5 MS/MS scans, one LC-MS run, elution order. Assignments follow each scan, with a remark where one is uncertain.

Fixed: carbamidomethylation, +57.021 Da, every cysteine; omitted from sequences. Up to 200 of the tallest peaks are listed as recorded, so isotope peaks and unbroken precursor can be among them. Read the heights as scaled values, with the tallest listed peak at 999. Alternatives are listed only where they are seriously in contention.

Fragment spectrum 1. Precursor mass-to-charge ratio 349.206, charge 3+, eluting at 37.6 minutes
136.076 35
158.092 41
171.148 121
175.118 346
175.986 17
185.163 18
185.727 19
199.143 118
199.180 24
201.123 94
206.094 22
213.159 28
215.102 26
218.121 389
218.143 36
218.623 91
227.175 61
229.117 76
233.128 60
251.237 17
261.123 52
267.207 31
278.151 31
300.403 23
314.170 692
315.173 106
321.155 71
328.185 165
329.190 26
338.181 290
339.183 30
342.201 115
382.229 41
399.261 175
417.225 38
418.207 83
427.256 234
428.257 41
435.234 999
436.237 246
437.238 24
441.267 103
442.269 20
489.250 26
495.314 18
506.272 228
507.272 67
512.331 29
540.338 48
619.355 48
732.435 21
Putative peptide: VVDLLAPYR, probability 0.99
Assignments:
- 435.234: y3
- 314.170: b3
- 218.121: y3(2+)
- 175.118: y1
- 338.181: y2
- 436.237: y3 13C
- 427.256: b4
- 506.272: y4
- 399.261: a4
- 328.185: internal VDL
- 171.148: a2
- 199.143: b2
- 342.201: internal DLL
- 315.173: b3 13C
- 441.267: internal VDLL
- 201.123: internal DL-28
- 218.623: y3(2+) 13C
- 418.207: y3-17
- 229.117: internal DL
- 321.155: y2-17
- 507.272: y4 13C
- 227.175: internal LL
- 233.128: internal PY-28
- 261.123: internal PY
- 540.338: b5
- 619.355: y5
- 158.092: y1-17
- 428.257: b4 13C
- 417.225: y3-18
- 136.076: immonium Y
- 339.183: y2 13C
- 215.102: internal VD
- 329.190: internal VDL 13C
- 437.238: y3 13C2
- 199.180: internal LL-28
- 732.435: y6
- 442.269: internal VDLL 13C

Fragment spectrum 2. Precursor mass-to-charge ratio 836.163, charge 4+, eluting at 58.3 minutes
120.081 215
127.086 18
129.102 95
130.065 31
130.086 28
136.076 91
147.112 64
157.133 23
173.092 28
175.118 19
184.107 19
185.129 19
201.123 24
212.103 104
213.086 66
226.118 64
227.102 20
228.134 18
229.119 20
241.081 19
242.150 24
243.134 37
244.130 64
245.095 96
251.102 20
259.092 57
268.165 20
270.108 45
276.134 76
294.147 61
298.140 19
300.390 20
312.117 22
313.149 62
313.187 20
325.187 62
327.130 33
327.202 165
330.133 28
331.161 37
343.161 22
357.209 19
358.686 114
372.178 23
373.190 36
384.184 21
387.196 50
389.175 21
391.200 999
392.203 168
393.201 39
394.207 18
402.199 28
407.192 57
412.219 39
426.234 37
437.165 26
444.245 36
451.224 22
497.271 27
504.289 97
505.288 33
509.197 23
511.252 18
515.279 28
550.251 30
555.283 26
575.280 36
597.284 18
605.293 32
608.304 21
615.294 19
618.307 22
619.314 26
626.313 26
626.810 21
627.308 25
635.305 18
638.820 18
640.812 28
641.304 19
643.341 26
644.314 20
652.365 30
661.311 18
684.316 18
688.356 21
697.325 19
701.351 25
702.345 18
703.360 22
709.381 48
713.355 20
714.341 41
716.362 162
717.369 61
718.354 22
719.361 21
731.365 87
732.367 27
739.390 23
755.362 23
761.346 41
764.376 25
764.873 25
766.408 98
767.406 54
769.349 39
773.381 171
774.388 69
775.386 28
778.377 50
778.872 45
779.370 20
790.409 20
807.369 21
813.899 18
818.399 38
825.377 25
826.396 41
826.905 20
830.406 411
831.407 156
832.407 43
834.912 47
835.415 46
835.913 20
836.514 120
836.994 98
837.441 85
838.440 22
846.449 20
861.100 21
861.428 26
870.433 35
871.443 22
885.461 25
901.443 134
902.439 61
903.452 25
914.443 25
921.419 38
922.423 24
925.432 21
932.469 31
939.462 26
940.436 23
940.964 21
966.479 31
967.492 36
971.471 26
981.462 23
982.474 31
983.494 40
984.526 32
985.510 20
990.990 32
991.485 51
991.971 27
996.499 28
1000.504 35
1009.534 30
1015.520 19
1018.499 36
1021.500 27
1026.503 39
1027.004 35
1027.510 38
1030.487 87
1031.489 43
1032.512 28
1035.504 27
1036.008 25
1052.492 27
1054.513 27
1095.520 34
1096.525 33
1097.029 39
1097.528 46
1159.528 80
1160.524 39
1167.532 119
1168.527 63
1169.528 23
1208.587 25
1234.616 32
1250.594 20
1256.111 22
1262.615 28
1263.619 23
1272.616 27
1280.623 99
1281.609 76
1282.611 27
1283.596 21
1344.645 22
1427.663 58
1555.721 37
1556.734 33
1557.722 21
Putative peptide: DKYPNISYADLFQLASATAIEEAGGPDIPM[Oxidation]K, probability 0.99
Assignments:
- 391.200: y3
- 830.406: y8
- 120.081: immonium F
- 773.381: y7
- 392.203: y3 13C
- 327.202: y3-64
- 716.362: y6
- 831.407: y8 13C
- 901.443: y9
- 1167.532: b10
- 358.686: y6(2+)
- 212.103: internal PN
- 1280.623: b11
- 766.408: y8-64
- 504.289: y4
- 245.095: internal PM[Oxidation]
- 129.102: y1-18
- 136.076: immonium Y
- 1030.487: y10
- 731.365: b6
- 837.441: y9-64
- 1159.528: y11
- 276.134: internal FQ
- 774.388: y7 13C
- 213.086: internal PD
- 226.118: b2-18
- 244.130: b2
- 147.112: y1
- 1168.527: b10 13C
- 325.187: internal PNI
- 294.147: y2
- 717.369: y6 13C
- 902.439: y9 13C
- 1427.663: b12
- 407.192: b3
- 259.092: internal EE
- 767.406: y8-64 13C
- 991.485: b18-17(2+)
- 778.377: b13(2+)
- 387.196: y7(2+)
- 270.108: internal GPD
- 778.872: b13(2+) 13C
- 1031.489: y10 13C
- 832.407: y8 13C2
- 826.396: b14-17(2+)
- 714.341: b12(2+)
- 412.219: internal PNIS
- 1160.524: y11 13C
- 1026.503: b19-18(2+)
- 1027.510: b19-18(2+) 13C2
- 818.399: b7
- 243.134: internal IE
- 1555.721: b13
- 331.161: internal ASAT
- 373.190: y3-18
- 575.280: internal PNISY
- 1027.004: b19-18(2+) 13C
- 870.433: b15(2+)
- 327.130: internal GGPD
- 1556.734: b13 13C
- 505.288: y4 13C
- 990.990: b18-18(2+)
- 652.365: y6-64
- 640.812: b11(2+)
- 173.092: internal AT
- 130.086: y1-17
- 775.386: y7 13C2
- 1262.615: y24(2+)
- 1272.616: y12
- 1052.492: b9
- 732.367: b6 13C
- 1035.504: b19(2+)
- 619.314: y5
- 437.165: internal SYAD
- 1036.008: b19(2+) 13C
- 201.123: internal IS
- 242.150: internal QL
- 981.462: b8
- 157.133: internal LA-28
- 755.362: y7-18
- 1169.528: b10 13C2
- 372.178: internal IEE
- 451.224: y9(2+)
- 838.440: y9-64 13C
- 940.964: b17-17(2+)
- 389.175: b3-18
- 779.370: b13(2+) 13C2
- 251.102: internal SY
- 227.102: b2-17
- 229.119: internal DL
- 826.905: b14-17(2+) 13C
- 313.187: internal QLA
- 790.409: a7
- 713.355: b6-18
- 184.107: internal PN-28
- 185.129: internal LA
- 241.081: internal EE-18
- 228.134: internal NI

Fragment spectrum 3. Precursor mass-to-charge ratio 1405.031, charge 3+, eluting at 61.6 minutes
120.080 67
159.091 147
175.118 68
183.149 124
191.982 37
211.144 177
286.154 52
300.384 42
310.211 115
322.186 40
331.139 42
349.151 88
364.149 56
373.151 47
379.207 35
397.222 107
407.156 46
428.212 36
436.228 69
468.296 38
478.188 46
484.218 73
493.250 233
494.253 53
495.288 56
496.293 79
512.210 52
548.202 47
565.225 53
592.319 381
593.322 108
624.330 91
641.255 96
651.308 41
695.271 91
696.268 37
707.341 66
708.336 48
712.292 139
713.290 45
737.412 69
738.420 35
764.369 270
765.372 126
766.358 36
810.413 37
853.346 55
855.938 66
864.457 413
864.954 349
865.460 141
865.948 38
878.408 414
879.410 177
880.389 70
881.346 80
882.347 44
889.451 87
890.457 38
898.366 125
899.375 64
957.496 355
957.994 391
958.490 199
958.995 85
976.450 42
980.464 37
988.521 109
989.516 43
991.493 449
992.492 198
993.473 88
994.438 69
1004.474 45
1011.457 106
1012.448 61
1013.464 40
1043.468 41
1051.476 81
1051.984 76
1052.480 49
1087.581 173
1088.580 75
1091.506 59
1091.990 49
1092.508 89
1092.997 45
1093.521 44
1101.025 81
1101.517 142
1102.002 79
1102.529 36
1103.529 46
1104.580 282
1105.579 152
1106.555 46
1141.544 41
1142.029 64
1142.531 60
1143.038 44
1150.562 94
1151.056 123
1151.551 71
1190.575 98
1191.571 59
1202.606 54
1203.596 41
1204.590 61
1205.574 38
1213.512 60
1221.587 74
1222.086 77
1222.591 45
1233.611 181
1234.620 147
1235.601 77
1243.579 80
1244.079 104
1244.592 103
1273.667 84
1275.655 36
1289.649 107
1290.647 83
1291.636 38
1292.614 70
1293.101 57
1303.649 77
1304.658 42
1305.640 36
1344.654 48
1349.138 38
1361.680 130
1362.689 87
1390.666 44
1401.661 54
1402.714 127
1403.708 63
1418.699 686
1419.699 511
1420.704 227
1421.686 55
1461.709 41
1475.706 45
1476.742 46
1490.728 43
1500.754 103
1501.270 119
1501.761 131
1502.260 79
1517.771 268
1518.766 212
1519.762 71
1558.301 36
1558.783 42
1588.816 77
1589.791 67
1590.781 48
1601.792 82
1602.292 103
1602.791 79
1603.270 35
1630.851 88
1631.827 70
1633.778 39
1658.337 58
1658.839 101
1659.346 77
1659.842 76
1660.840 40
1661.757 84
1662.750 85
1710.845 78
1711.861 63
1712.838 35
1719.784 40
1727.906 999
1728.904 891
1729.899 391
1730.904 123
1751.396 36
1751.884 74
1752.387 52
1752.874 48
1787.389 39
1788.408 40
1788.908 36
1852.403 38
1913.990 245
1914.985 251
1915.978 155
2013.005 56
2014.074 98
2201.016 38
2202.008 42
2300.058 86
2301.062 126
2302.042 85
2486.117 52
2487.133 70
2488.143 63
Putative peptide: FSNYEAWLSDPTHIGPSAQVVWPIVGQEILNGDVGGGFR, probability 0.99
Assignments:
- 1727.906: y17
- 1728.904: y17 13C
- 1418.699: y14
- 1419.699: y14 13C
- 991.493: y10
- 878.408: y9
- 864.457: y17(2+)
- 957.994: y18(2+) 13C
- 1729.899: y17 13C2
- 592.319: y6
- 957.496: y18(2+)
- 864.954: y17(2+) 13C
- 1104.580: y11
- 764.369: y8
- 1517.771: y15
- 1914.985: y18 13C
- 1913.990: y18
- 493.250: y5
- 1420.704: y14 13C2
- 1518.766: y15 13C
- 958.490: y18(2+) 13C2
- 992.492: y10 13C
- 1233.611: y12
- 211.144: internal PI
- 879.410: y9 13C
- 1915.978: y18 13C2
- 1105.579: y11 13C
- 1234.620: y12 13C
- 159.091: immonium W
- 1101.517: b20(2+) 13C
- 865.460: y17(2+) 13C2
- 712.292: b6
- 1501.761: y15-17 13C
- 1361.680: y13
- 765.372: y8 13C
- 2301.062: b21 13C
- 898.366: b7
- 183.149: internal PI-28
- 1730.904: y17 13C3
- 1151.056: b21(2+) 13C
- 310.211: internal PIV
- 593.322: y6 13C
- 397.222: internal WPI
- 1011.457: b8
- 1244.079: b22(2+) 13C
- 1500.754: y15-17
- 1244.592: b22(2+) 13C2
- 1602.292: y31(2+) 13C
- 1658.839: y32(2+) 13C
- 641.255: b5
- 1150.562: b21(2+)
- 624.330: internal PIVGQE
- 695.271: b6-17
- 1092.508: b20-17(2+)
- 1630.851: y16
- 349.151: b3
- 1362.689: y13 13C
- 2300.058: b21
- 1662.750: b14 13C
- 958.995: y18(2+) 13C3
- 1661.757: b14
- 1601.792: y31(2+)
- 1051.476: b19(2+)
- 1101.025: b20(2+)
- 881.346: b7-17
- 1243.579: b22(2+)
- 1602.791: y31(2+) 13C2
- 496.293: internal VWPI
- 1659.346: y32(2+) 13C2
- 1051.984: b19(2+) 13C
- 1659.842: y32(2+) 13C3
- 1751.884: y33(2+) 13C
- 484.218: a4
- 1151.551: b21(2+) 13C2
- 1519.762: y15 13C2
- 436.228: y4
- 994.438: b8-17
- 175.118: y1
- 120.080: immonium F
- 707.341: y7
- 855.938: y17-17(2+)
- 1142.029: b21-17(2+)
- 899.375: b7 13C
- 1213.512: b10
- 1142.531: b21-17(2+) 13C
- 1658.337: y32(2+)
- 364.149: internal YEA
- 495.288: internal PIVGQ
- 1401.661: y14-17
- 494.253: y5 13C
- 1752.387: y33(2+) 13C2
- 512.210: b4
- 286.154: internal VW
- 1052.480: b19(2+) 13C2
- 1344.654: y13-17
- 407.156: internal NYE
- 478.188: internal NYEA
- 713.290: b6 13C
- 882.347: b7-17 13C
- 1143.038: b21-17(2+) 13C2
- 1490.728: b27(2+)
- 331.139: b3-18
- 2202.008: b20 13C
- 1141.544: b21-18(2+)
- 322.186: y2
- 2201.016: b20
- 1852.403: b34-17(2+)
- 696.268: b6-17 13C
- 1558.301: y30(2+)
- 1751.396: y33(2+)
- 428.212: internal GQEI
- 379.207: y3
- 1603.270: b29-17(2+)

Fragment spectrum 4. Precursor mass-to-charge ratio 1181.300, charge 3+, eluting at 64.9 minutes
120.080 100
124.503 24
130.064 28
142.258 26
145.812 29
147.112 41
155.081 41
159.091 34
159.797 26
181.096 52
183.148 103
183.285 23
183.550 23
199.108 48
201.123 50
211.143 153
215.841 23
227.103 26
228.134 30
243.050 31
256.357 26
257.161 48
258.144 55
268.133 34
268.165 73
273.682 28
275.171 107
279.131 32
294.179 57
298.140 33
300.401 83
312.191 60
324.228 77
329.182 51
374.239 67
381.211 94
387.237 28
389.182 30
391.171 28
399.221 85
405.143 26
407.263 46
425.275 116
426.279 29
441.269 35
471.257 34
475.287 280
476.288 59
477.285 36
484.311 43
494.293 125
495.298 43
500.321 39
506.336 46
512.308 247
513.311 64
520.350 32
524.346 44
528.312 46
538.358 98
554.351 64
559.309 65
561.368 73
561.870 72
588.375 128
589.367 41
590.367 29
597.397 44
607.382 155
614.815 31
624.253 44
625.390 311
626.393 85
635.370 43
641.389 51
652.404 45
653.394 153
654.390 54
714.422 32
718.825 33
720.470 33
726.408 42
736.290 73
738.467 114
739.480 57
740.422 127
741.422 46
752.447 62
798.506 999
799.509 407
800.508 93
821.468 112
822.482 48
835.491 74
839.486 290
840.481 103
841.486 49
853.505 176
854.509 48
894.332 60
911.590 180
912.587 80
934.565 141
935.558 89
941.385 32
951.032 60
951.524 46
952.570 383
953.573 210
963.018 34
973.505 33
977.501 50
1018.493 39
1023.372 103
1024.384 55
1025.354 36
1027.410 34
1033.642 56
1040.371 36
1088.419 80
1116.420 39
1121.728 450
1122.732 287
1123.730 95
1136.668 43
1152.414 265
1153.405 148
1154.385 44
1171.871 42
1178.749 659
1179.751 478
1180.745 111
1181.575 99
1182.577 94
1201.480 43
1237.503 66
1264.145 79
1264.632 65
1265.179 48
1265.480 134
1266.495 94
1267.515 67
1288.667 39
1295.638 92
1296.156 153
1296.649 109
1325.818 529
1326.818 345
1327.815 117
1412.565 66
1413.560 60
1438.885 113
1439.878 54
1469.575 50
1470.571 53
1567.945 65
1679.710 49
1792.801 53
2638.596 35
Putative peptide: ISPTILLDVPEASSM[Oxidation]M[Oxidation]QEEIFGPLLPIITVQK, probability 0.99
Assignments:
- 798.506: y7
- 1178.749: y11
- 1325.818: y12
- 1179.751: y11 13C
- 1121.728: y10
- 799.509: y7 13C
- 952.570: b9
- 1326.818: y12 13C
- 625.390: b6
- 1122.732: y10 13C
- 475.287: y4
- 512.308: b5
- 953.573: b9 13C
- 911.590: y8
- 853.505: b8
- 607.382: b6-18
- 211.143: internal PL
- 934.565: b9-18
- 588.375: y5
- 494.293: b5-18
- 1327.815: y12 13C2
- 425.275: internal PTIL
- 738.467: b7
- 1180.745: y11 13C2
- 275.171: y2
- 183.148: internal PL-28
- 120.080: immonium F
- 538.358: internal PTILL
- 1123.730: y10 13C2
- 381.211: b4-18
- 800.508: y7 13C2
- 399.221: b4
- 626.393: b6 13C
- 912.587: y8 13C
- 324.228: internal PLL
- 835.491: b8-18
- 268.165: internal GPL
- 561.368: y10(2+)
- 561.870: y10(2+) 13C
- 374.239: y3
- 1567.945: y14
- 513.311: b5 13C
- 312.191: internal PTI
- 476.288: y4 13C
- 294.179: internal PTI-18
- 258.144: y2-17
- 181.096: internal PT-18
- 329.182: internal TVQ
- 201.123: b2
- 854.509: b8 13C
- 257.161: y2-18
- 199.108: internal PT
- 652.404: internal PIITVQ
- 524.346: internal PIITV
- 597.397: a6
- 484.311: a5
- 495.298: b5-18 13C
- 147.112: y1
- 155.081: internal GP
- 441.269: internal LLDV
- 298.140: internal PEA
- 720.470: b7-18
- 228.134: internal VQ
- 426.279: internal PTIL 13C
- 227.103: internal PE
- 405.143: internal M[Oxidation]QE

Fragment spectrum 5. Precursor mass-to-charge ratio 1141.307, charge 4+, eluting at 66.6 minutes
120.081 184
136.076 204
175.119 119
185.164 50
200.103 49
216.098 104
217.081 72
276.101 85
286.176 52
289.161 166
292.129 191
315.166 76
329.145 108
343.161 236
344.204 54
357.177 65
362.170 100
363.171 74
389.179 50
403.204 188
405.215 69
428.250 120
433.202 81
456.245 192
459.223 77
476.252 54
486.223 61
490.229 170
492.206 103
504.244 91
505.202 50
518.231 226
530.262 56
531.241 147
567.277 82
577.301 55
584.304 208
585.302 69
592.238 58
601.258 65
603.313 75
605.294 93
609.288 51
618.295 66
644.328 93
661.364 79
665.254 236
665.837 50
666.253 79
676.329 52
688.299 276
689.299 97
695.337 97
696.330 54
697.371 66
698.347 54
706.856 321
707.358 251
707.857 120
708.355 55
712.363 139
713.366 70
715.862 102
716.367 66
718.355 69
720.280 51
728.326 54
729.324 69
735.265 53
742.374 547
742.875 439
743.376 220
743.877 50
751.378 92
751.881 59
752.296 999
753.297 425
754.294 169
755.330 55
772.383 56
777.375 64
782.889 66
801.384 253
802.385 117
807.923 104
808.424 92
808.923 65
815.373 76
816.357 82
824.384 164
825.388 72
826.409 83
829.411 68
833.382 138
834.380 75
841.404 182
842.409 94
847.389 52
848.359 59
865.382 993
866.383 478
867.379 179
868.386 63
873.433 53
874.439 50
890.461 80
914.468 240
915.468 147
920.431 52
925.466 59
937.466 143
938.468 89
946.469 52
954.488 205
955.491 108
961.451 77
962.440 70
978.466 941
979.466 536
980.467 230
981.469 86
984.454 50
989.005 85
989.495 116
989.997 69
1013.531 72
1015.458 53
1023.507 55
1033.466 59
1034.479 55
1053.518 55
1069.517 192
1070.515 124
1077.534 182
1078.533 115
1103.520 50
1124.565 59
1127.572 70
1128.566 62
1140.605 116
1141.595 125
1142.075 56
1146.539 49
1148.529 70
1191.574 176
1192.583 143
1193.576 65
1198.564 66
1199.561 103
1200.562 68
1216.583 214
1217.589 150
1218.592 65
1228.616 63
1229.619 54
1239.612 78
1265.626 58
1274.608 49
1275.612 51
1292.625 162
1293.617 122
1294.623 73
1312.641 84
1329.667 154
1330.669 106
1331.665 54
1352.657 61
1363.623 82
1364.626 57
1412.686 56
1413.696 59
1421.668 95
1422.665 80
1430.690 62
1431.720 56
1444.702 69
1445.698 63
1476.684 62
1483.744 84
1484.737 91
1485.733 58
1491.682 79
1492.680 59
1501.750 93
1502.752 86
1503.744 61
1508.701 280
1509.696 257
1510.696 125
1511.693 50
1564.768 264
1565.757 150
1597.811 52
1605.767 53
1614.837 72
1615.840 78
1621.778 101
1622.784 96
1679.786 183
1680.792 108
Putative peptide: VDSLTDEIKFFKCLYEGEITQIQSHISDTSIVLSM[Oxidation]DNNR, probability 0.60
Assignments:
- 752.296: y6
- 865.382: y7
- 866.383: y7 13C
- 753.297: y6 13C
- 688.299: y6-64
- 801.384: y7-64
- 518.231: y4
- 136.076: immonium Y
- 403.204: y3
- 120.081: immonium F
- 1077.534: y9
- 867.379: y7 13C2
- 754.294: y6 13C2
- 289.161: y2
- 175.119: y1
- 802.385: y7-64 13C
- 1078.533: y9 13C
- 689.299: y6-64 13C
- 1363.623: y12-17
- 1013.531: y9-64
- 868.386: y7 13C3
- 848.359: y7-17
- 1364.626: y12-17 13C
- 530.262: y9-18(2+)
- 735.265: y6-17

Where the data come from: The sample derives from Arabidopsis thaliana. The study maps the protein composition of thylakoid membrane domains (grana, grana margins or connecting domain, curvature, stroma lamellae) in Arabidopsis. Thylakoids were fractionated by digitonin solubilisation and differential centrifugation, and fractions were analysed by shotgun proteomics. The two runs here are a grana and a stroma lamellae fraction. Conditions of this sample: strain: Col-0; genotype: wild type; material: thylakoid stroma lamellae fraction. Proteolytic enzyme: trypsin. Instrument used: Q Exactive. Fragmentation used: HCD.